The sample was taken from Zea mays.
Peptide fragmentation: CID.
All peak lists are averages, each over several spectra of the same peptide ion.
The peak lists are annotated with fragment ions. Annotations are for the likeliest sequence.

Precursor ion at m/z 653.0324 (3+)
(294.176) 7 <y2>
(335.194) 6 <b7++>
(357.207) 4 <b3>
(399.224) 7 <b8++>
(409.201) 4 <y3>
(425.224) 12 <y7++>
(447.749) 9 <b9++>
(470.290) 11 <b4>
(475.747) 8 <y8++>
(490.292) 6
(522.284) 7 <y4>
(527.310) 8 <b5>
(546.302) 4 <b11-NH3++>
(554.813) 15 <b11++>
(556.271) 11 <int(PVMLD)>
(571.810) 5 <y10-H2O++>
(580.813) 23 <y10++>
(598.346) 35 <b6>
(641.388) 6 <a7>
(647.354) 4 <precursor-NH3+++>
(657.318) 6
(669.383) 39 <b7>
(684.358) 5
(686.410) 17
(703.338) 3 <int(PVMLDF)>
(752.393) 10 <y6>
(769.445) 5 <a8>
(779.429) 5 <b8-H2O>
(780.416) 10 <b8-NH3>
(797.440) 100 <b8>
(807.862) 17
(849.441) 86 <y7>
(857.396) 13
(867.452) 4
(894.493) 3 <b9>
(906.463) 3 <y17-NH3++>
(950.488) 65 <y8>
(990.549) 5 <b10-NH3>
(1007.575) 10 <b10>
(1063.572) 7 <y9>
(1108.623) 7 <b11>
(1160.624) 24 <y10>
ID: KDLIGAAQPITPVMLDFK
Conf.: secure
PTMs: none | Calculated mass: 1956.0754 Da | Intensity explained: 89% | Cleavages seen: 13 of 17